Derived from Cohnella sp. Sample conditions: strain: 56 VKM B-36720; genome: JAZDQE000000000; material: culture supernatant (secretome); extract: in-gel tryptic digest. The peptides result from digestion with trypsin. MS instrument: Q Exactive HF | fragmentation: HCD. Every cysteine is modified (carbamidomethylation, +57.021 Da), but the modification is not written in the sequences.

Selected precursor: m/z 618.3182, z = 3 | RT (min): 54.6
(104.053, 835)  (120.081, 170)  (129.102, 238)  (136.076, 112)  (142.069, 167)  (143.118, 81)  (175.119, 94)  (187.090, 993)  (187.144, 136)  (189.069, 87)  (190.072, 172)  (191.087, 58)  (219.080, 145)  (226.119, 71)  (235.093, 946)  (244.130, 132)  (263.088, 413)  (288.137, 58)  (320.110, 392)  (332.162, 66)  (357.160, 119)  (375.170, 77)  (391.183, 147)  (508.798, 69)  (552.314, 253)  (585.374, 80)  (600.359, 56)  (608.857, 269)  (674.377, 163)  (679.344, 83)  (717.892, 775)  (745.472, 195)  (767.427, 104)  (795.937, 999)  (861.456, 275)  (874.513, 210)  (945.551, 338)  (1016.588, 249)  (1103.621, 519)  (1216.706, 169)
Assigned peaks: 175.119 [y1], 745.472 [y6], 874.513 [y7], 945.551 [y8], 1016.588 [y9], 508.798 [y9^2], 1103.621 [y10], 552.314 [y10^2], 1216.706 [y11], 608.857 [y11^2], 674.377 [y12^2], 717.892 [y13^2], 767.427 [y14^2], 795.937 [y15^2], 861.456 [y16^2], 263.088 [b2], 320.110 [b3], 235.093 [a2], 189.069 [int. MG], 191.087 [int. SM-28], 219.080 [int. SM], 226.119 [int. GVS-18], 244.130 [int. GVS], 288.137 [int. MGV], 332.162 [int. SML], 375.170 [int. MGVS], 104.053 [M immonium], 120.081 [F immonium]
Top candidate: MMGVSMLSAAEKPVVFR [probable]
Formula: C81H137N21O22S3 | Error: -4.4 ppm | Explained intensity: 77% | Backbone bonds with an ion: 12 of 16 | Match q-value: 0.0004 | Protein match: LTA synthase family protein (KB449_17475, A0ABT6TIU6) | Position in protein: 575-591 | Measured neutral mass: 1851.933 Da